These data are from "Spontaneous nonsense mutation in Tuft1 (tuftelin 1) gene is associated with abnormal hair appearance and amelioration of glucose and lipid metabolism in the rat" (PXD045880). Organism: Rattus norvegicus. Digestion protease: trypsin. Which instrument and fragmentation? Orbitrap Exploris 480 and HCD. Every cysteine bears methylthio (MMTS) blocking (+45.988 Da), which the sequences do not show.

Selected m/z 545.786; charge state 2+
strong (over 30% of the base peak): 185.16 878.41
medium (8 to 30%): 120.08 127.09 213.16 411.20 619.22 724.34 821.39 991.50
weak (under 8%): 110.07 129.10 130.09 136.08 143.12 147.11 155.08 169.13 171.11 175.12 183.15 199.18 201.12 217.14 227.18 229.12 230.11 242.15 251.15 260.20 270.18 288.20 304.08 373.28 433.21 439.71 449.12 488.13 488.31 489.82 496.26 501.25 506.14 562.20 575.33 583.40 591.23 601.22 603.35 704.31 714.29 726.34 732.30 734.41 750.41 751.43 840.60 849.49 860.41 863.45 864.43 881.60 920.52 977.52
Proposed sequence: VLGPCSDILK (99%)
Modifications: only the fixed ones; Molecular formula: C47H83N11O14S2; Explained intensity: 73%; Cleavages seen: 9 of 9; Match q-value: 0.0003; Neutral mass: 1089.557 Da
Peak annotations: 127.09 -> int GP-CO; 129.10 -> y1-H2O; 130.09 -> y1-NH3; 147.11 -> y1; 155.08 -> int GP; 185.16 -> a2; 199.18 -> int IL-CO; 201.12 -> int DI-CO; 213.16 -> b2; 227.18 -> int IL; 229.12 -> int DI; 260.20 -> y2; 270.18 -> b3; 304.08 -> int GPC; 373.28 -> y3; 411.20 -> y7^2; 439.71 -> y8^2; 449.12 -> int PCSD; 488.31 -> y4; 562.20 -> int PCSDI; 575.33 -> y5; 724.34 -> y6; 821.39 -> y7; 878.41 -> y8; 991.50 -> y9
Apparently also in the isolation window: GLAVFISDIR, charge 2, m/z 545.82; its peaks: 171.11 -> b2; 175.12 -> y1; 242.15 -> b3; 288.20 -> y2; 603.35 -> y5; 750.41 -> y6; 849.49 -> y7; 920.52 -> y8